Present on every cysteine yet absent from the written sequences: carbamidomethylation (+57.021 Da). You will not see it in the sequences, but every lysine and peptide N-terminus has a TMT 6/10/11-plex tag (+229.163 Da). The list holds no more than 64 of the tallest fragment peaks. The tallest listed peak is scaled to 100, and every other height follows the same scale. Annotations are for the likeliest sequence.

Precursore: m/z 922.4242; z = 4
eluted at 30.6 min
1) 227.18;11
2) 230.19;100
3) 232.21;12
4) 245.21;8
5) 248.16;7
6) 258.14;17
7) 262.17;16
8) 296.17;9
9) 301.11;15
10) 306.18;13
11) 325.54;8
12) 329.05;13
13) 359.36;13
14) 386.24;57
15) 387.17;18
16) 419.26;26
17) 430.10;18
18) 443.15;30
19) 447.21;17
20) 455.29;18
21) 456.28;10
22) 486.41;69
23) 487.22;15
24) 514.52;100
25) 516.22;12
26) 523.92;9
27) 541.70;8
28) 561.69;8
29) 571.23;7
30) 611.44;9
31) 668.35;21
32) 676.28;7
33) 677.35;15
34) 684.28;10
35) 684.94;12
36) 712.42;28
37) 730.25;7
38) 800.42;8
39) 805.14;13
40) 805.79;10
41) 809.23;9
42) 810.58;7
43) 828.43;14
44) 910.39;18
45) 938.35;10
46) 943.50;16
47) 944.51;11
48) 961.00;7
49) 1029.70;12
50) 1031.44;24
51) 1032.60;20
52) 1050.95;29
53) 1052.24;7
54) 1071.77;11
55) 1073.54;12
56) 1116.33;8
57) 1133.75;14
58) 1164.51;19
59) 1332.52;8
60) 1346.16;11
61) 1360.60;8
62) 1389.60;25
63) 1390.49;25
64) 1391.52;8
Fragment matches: b2 (386.24), b2 M+1 (387.17), y3 (419.26), b3 (443.15), y8++ (516.22), b5 (611.44), b6 (668.35), y5 (676.28), a7 (800.42), b7 (828.43), b8 (943.50), b8 M+1 (944.51), y8 (1031.44), y8 M+1 (1032.60), y15++ (1050.95), y17++ (1164.51), b11 (1360.60), y11 (1389.60), y11 M+1 (1390.49)
Best candidate: VGGAPGCDQCEPEPCPKPCTPEEQEPFR (99%)
Molecular formula: C149[13C]8H242N40[15N]2O52S4; Share of listed intensity explained: 33%; Cleavages seen: 12 of 27; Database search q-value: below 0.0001; Source protein: Mucin-2 (Fcgbp, E9Q9C6); Observed mass: 3685.668 Da

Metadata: This sample is of Mus musculus origin. Enzymatic digestion was performed using trypsin. Note that the instrument was Orbitrap Eclipse. The fragment scans are low resolution (about ±0.5 m/z).